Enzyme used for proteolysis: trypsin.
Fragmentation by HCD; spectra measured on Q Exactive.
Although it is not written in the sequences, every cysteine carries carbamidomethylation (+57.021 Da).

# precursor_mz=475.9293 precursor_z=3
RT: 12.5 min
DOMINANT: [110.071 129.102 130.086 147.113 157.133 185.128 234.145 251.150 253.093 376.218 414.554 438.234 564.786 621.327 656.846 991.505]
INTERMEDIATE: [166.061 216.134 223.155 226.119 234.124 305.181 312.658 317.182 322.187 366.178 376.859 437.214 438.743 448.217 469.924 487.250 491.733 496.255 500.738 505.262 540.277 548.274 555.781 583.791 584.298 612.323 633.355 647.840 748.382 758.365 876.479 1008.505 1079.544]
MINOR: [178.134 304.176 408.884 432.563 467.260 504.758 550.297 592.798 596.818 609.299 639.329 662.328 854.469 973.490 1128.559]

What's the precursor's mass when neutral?
1424.766 Da, from (m/z − 1.00728) × 3.

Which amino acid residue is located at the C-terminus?
K, lysine.

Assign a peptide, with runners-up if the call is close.
IALHDKDKEAASK - 99%

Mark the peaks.
imm H	110.071
y1-H2O	129.102
y1-NH3	130.086
y1	147.113
a2	157.133
b2	185.128
y2-H2O	216.134
int. LH-CO	223.155
y2	234.145
int. LH	251.150
int. HD	253.093
y3	305.181
y6++	317.182
int. ALH	322.187
y7-NH3++	366.178
y4	376.218
y10+++	376.859
y11+++	414.554
int. ALHD	437.214
y12+++	438.234
y8++	438.743
prec-H2O+++	469.924
y5-H2O	487.250
y9++	496.255
y5	505.262
b5	550.297
y10-H2O++	555.781
y10++	564.786
b11++	596.818
y11-H2O++	612.323
y11++	621.327
y6	633.355
y12-H2O++	647.840
y12++	656.846
y7	748.382
y8	876.479
y9-H2O	973.490
y9	991.505
y10	1128.559